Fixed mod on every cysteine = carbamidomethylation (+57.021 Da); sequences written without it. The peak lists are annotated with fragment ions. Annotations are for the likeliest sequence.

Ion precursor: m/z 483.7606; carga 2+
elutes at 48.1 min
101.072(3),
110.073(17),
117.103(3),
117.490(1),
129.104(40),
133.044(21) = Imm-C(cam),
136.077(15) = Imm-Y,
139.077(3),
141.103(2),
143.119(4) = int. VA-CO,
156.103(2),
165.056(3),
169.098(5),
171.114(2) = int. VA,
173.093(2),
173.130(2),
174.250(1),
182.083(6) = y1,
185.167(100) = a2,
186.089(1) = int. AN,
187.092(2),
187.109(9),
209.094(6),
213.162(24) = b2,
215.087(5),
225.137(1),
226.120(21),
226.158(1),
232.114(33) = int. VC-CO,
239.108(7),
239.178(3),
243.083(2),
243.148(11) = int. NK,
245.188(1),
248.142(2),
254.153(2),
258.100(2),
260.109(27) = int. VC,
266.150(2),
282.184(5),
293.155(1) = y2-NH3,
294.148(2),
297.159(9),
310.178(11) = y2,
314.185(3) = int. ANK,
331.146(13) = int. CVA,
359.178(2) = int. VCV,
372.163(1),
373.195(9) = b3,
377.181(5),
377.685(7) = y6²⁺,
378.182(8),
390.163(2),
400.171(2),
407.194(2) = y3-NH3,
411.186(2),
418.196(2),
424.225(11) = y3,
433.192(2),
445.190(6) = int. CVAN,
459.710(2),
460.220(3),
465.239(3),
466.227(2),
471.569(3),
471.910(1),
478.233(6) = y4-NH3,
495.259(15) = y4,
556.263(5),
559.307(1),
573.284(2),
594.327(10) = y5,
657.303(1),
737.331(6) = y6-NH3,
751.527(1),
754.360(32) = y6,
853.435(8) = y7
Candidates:
- IVCVANKY (confident, 99%)
Monoisotopic mass: 965.5004 Da; Share of listed intensity explained: 64%; Termini: one end was not made by the enzyme

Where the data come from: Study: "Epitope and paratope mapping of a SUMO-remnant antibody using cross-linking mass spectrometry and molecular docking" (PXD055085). Organism of origin: Oryctolagus sp. 'Rabbit_OD'. Sample conditions: material: purified SUMO-remnant antibody; treatment: cross-linked with NQTGG peptide (DSS). enzyme=chymotrypsin.